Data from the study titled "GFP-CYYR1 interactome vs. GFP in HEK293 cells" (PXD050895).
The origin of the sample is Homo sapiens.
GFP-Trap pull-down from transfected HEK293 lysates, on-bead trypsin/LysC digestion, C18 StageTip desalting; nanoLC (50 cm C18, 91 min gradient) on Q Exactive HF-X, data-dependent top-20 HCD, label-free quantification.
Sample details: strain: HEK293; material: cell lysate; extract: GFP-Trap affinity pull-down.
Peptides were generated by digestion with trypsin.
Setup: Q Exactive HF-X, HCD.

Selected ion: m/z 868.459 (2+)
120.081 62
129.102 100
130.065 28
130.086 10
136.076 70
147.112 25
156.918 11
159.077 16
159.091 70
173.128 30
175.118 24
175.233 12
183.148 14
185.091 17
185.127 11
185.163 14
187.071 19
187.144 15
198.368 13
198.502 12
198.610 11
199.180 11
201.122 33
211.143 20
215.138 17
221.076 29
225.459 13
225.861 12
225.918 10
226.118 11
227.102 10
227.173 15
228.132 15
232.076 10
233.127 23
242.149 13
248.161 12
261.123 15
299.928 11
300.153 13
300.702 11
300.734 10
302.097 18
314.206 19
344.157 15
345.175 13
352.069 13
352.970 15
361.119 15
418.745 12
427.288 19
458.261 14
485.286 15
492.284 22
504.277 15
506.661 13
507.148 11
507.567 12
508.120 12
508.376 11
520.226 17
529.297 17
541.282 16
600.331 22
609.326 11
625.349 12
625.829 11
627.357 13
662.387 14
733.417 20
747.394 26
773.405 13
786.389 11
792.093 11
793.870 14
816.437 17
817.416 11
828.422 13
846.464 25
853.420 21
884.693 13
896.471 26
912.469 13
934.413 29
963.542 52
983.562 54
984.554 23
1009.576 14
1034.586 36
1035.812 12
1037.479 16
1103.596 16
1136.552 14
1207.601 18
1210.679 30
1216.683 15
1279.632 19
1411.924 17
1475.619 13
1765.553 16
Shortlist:
* KTDIAAFVKEILGEDS (confidence 0.90)
PTMs: none
Elemental formula: C77H126N18O27
Theoretical neutral mass: 1734.9040 Da
Intensity explained: 14%
Cleavages seen: 9 of 15
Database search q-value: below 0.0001
From protein: Dual specificity mitogen-activated protein kinase kinase 3 (MAP2K3, P46734)
Position in protein: 332-347
Precursor neutral mass: 1734.903 Da
Stretches of unproven order: K1-D3, K9-E10, L12-E14, D15-S16
Peak labels: 221.076 [y2]; 520.226 [y5]; 1207.601 [y11]; 345.175 [b3]; 458.261 [b4]; 529.297 [b5]; 600.331 [b6]; 747.394 [b7]; 846.464 [b8]; 1103.596 [b10]; 1216.683 [b11]; 120.081 [F immonium]